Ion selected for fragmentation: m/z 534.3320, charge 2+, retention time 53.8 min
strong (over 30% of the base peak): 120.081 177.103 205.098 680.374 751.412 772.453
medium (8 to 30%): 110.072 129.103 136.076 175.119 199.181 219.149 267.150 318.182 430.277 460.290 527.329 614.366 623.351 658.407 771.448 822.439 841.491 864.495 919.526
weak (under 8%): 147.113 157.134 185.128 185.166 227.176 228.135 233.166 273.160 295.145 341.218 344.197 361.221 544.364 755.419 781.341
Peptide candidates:
1. ILNLSPAALR (fairly confident)
Mods: none
Elemental formula: C48H86N14O13
Monoisotopic mass: 1066.6499 Da
Precursor mass error: -0.4 ppm
Matched intensity: 14%
Cleavages seen: 6 of 9
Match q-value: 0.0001
Protein: Probable E3 ubiquitin-protein ligase HERC4 (herc56.1, A0AB32TSH0)
Species: Danio rerio
Observed mass: 1066.649 Da
Residues the ladder does not order: A7-L9
Marked peaks:
175.12 → y1+
430.28 → y4+
527.33 → y5+
614.37 → y6+
841.49 → y8+
227.18 → b2+
341.22 → b3+
199.18 → a2+
Probably co-isolated: GFLAGYVVSR/2 at m/z 534.80, with b2+ 205.10, b3+ 318.18, y3+ 361.22, y4+ 460.29, y5+ 623.35, y6+ 680.37, y7+ 751.41, y8+ 864.50

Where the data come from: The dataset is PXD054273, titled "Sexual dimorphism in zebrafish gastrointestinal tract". Sample source (organism): Danio rerio. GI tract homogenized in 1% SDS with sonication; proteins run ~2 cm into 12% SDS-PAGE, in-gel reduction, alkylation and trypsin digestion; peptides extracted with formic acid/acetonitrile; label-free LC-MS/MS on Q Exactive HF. Experimental condition: material: gastrointestinal tract. Digestion: trypsin. The peptide ions were fragmented by HCD; the mass spectrometer was Q Exactive HF.